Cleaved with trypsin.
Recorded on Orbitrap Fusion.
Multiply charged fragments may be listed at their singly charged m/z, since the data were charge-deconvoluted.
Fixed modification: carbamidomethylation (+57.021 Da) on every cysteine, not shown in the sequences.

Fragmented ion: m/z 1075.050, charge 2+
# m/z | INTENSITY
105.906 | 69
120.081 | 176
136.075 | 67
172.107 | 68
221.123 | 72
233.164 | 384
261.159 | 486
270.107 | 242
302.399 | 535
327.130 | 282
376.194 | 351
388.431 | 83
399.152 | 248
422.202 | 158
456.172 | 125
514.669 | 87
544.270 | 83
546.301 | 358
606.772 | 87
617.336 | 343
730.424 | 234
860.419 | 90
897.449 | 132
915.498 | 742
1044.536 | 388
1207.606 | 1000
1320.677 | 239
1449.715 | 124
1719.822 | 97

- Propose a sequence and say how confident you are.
  LFLGPGDEIYEGQLAGINSR
Confidence in the match: almost certain, 99%

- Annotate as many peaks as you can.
  y(11)	1207.606
y(9)	915.498
b(2)	261.159
y(10)	1044.536
a(2)	233.164
y(5)	546.301
y(3)	376.194
y(6)	617.336
internal GPGD	327.130
internal PGDE	399.152
internal PGD	270.107
y(12)	1320.677
y(7)	730.424
imm F	120.081
y(13)	1449.715
imm Y	136.075

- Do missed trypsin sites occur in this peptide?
  Missed sites: 0.